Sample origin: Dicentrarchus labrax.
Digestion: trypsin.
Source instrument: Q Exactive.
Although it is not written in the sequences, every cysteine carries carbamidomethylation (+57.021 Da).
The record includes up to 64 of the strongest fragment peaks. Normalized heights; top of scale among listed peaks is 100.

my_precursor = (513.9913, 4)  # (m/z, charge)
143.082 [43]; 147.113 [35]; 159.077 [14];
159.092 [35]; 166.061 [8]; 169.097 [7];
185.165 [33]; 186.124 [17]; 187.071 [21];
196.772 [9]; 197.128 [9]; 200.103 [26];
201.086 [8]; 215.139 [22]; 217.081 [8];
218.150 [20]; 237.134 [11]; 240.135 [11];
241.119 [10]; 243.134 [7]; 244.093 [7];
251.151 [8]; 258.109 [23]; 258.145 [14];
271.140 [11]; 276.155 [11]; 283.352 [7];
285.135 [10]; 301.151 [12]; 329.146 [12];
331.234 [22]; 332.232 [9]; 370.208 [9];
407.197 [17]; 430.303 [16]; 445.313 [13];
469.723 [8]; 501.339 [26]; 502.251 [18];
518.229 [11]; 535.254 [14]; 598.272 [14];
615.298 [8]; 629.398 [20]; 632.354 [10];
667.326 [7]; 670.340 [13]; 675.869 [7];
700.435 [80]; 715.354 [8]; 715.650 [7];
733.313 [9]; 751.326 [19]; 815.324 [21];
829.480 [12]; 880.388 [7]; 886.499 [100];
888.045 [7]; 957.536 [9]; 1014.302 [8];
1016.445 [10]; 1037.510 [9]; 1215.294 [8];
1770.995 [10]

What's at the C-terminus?
It is lysine (K).

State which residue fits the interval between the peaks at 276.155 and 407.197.
That is a gap of 131.042, so it matches methionine (M) (residue mass 131.040).

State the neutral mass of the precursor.
Computed: 2051.936 Da. Method: (m/z − 1.00728) × 4.

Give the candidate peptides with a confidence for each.
  KELEDWHVHQSEQMEK [99%]

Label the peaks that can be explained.
147.113 is y1 +K, 276.155 is y2 +E, 407.197 is y3 +M, 535.254 is y4 +Q, 751.326 is y6 +SE, 1016.445 is y8 +HQ, 258.145 is b2 +KE, 615.298 is b5 +LED, 469.723 is b7++ +WH, 1037.510 is b8 +V, 518.229 is y4-NH3, 733.313 is y6-H2O, 240.135 is b2-H2O, 241.119 is b2-NH3, 598.272 is b5-NH3, 880.388 is b14-H2O++, 502.251 is int. HVHQ, 159.092 is imm W
Probable co-eluting peptide: AAGEAQAVLAK (2+), giving 143.082 is b2, 200.103 is b3, 218.150 is y2, 329.146 is b4, 331.234 is y3, 430.303 is y4, 501.339 is y5, 629.398 is y6, 700.435 is y7, 829.480 is y8, 886.499 is y9, 957.536 is y10